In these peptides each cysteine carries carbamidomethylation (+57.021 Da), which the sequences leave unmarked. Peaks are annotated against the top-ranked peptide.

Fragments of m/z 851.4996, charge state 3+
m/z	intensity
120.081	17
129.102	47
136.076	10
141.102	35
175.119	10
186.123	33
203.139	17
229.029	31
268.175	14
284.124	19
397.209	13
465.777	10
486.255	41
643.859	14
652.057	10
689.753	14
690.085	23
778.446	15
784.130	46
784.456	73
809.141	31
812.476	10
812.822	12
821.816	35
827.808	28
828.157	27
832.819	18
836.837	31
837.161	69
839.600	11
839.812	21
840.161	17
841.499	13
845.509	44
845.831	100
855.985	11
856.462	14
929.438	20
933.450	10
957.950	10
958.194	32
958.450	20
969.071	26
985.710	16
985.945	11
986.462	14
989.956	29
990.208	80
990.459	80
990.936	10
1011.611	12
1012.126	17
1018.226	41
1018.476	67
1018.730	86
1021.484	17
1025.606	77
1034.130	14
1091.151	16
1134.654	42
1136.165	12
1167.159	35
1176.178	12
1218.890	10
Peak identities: y2 at 203.139, y5 at 486.255, y20 2+ at 1091.151, y21 2+ at 1134.654, b8 2+ at 465.777, b18 2+ at 1034.130, b2-NH3 at 268.175, b15-NH3 2+ at 855.985, b17-NH3 2+ at 969.071, b18-NH3 2+ at 1025.606, b21-NH3 2+ at 1167.159, parent-H2O 3+ at 845.509, parent-NH3 3+ at 845.831, internal PGE at 284.124, internal LPGE at 397.209
Candidate: KRSTITSREIQTAVRLLLPGELA (0.60) / other (0.40)

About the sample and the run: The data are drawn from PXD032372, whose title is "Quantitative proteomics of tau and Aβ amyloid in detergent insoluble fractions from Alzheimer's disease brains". The sample was taken from Homo sapiens. Sample details: material: frontal cortex; clinical group: Alzheimer's disease. Proteins were digested with Lys-N. The peptide ions were fragmented by HCD; the mass spectrometer was Orbitrap Eclipse.